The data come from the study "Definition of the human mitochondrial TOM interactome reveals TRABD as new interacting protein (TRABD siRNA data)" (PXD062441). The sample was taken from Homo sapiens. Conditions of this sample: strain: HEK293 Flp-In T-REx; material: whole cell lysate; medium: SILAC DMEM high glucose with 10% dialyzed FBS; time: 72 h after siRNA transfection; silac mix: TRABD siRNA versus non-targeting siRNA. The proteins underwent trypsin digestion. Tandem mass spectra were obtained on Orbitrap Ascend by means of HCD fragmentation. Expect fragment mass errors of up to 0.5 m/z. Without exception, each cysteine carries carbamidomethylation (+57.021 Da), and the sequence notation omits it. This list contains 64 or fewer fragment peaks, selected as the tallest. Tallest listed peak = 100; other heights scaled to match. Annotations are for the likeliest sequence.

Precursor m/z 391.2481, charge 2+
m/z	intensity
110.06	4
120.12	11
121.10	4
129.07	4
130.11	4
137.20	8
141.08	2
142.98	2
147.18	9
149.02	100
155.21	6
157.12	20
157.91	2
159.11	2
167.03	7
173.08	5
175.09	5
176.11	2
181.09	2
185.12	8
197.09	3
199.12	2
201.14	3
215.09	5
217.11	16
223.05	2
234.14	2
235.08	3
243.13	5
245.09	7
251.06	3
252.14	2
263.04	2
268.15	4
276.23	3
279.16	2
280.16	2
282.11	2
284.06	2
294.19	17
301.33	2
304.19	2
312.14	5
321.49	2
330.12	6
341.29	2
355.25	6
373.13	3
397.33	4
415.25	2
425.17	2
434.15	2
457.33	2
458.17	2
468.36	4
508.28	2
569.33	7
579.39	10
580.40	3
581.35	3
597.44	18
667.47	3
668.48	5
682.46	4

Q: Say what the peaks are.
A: {"y1 +K[Label:13C(6)15N(2)]": 155.21, "y2 +L": 268.15, "y3 +S": 355.25, "y4 +L": 468.36, "y5 +E": 597.44, "b2 +AI": 185.12, "y1-H2O": 137.20, "y5-H2O": 579.39, "b2-H2O": 167.03, "a2": 157.12}

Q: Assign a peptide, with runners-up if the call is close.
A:
1. AIELSLK[Label:13C(6)15N(2)] (prob. 99%)